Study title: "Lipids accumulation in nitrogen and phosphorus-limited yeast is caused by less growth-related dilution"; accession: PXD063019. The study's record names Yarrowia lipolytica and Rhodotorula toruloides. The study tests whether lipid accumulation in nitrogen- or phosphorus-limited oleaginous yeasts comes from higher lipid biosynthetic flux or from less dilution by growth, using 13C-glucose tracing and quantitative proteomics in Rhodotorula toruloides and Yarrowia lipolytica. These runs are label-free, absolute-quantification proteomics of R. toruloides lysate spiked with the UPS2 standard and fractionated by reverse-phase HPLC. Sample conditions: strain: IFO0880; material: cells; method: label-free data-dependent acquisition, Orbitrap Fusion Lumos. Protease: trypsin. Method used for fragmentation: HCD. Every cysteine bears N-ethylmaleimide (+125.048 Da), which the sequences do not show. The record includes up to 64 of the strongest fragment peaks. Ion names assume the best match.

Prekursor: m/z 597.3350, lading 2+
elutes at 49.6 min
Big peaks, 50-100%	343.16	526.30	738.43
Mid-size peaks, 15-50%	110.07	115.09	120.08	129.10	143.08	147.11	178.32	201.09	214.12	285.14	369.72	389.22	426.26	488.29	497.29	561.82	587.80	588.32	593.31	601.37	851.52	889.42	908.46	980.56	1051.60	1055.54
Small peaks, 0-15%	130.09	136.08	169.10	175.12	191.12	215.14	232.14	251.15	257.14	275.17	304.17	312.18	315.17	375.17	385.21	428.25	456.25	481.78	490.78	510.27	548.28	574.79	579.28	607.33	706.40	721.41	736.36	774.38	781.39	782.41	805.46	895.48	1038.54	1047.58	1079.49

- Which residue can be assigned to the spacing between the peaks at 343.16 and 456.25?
  That is a gap of 113.09, so it matches leucine or isoleucine (L/I) (residue mass 113.08).

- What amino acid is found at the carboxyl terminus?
  Lysine, symbol K.

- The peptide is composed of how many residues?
  Residues: 12.

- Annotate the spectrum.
  147.11 → y1 +K
275.17 → y3 +GA
389.22 → y4 +N
488.29 → y5 +V
601.37 → y6 +L
738.43 → y7 +H
369.72 → y7++
851.52 → y8 +I
426.26 → y8++
980.56 → y9 +E
490.78 → y9++
1051.60 → y10 +A
526.30 → y10++
561.82 → y11++ +A
143.08 → b2 +AA
214.12 → b3 +A
343.16 → b4 +E
456.25 → b5 +I
593.31 → b6 +H
706.40 → b7 +L
805.46 → b8 +V
1047.58 → b11 +NGA
129.10 → y1-H2O
130.09 → y1-NH3
721.41 → y7-NH3
481.78 → y9-H2O++
115.09 → a2
315.17 → a4
428.25 → a5
588.32 → parent-H2O++
201.09 → int AE
251.15 → int IH
110.07 → immonium H

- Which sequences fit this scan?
  AAAEIHLVNGAK - 99%

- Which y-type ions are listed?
  y1, y3, y4, y5, y6, y7, y8, y9, y10 and y11.

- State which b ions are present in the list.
  b2, b3, b4, b5, b6, b7, b8 and b11.

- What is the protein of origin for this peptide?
  Long-chain-alcohol oxidase (RHTO0S_05e07470g, A0A061AT94, Rhodotorula toruloides), residues 586 to 597; it is shared, with other genes numbering 2.

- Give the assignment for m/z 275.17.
  m/z: 275.17 | Ion: y3 | Description: the last 3 residues (GAK), charge 1+